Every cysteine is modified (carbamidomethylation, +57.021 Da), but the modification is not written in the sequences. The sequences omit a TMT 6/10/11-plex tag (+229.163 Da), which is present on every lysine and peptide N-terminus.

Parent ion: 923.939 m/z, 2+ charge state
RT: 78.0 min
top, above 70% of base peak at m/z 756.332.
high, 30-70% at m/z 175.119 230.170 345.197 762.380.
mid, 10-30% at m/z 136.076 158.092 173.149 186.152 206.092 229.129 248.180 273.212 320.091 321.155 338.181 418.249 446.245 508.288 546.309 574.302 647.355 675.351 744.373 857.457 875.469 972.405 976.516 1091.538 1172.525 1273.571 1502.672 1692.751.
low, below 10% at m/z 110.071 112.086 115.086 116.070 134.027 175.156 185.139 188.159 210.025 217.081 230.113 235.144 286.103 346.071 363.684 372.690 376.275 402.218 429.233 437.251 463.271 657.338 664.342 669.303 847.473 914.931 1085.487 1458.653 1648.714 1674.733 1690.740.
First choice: unknown
Neutral mass: 1845.863 Da

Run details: The biological source of the sample is Homo sapiens. Conditions of this sample: strain: HuCCT1; material: biliary tract cancer cells; extract: whole proteome. Enzyme: trypsin. Tandem mass spectra were obtained on Q Exactive.